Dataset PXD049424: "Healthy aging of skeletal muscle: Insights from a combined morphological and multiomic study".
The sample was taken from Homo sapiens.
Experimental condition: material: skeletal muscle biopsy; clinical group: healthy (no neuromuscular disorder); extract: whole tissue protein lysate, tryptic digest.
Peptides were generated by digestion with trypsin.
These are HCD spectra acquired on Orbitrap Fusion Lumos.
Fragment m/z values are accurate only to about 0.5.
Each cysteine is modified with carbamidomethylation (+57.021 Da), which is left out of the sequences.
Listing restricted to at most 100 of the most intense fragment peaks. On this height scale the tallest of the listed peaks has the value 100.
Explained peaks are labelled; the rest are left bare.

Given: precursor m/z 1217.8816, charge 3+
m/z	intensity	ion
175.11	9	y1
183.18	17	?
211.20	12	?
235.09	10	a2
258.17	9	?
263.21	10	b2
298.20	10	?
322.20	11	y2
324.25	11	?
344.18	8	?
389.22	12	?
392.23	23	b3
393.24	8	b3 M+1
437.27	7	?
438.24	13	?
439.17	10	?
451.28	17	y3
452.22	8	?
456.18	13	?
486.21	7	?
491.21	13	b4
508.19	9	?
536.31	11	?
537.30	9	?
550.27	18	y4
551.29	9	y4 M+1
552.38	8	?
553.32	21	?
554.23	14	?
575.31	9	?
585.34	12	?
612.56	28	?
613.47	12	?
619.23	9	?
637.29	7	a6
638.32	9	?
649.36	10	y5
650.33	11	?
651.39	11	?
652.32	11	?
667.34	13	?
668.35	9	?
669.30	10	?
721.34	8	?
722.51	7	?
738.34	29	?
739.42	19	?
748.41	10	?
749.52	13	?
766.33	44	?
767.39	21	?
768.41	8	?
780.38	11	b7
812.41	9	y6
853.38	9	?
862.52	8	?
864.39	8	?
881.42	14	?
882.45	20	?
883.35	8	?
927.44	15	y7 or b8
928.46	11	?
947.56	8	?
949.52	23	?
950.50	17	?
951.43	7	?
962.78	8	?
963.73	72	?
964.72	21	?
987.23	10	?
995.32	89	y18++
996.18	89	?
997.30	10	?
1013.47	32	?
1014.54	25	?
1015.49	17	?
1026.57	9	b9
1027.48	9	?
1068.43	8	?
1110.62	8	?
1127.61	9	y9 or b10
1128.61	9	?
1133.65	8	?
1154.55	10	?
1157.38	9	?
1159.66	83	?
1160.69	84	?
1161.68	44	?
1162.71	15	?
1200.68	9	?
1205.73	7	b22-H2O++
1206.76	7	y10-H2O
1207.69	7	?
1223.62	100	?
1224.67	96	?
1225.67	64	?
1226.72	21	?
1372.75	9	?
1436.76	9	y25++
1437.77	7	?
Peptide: FDEVSSDFVTFSWDPPENDGGVPISN[Deamidated]YVVEM[Oxidation]R (toss-up); FDEVSSDFVTFSWDPPENDGGVPISNYVVEM[Oxidation]R selected as M+1 (toss-up); FDEVSSDFVTFSWDPPEN[Deamidated]DGGVPISNYVVEM[Oxidation]R (long shot)
From protein: Titin (TTN, Q8WZ42)
Residues: 22095-22126
Protein's organism: Homo sapiens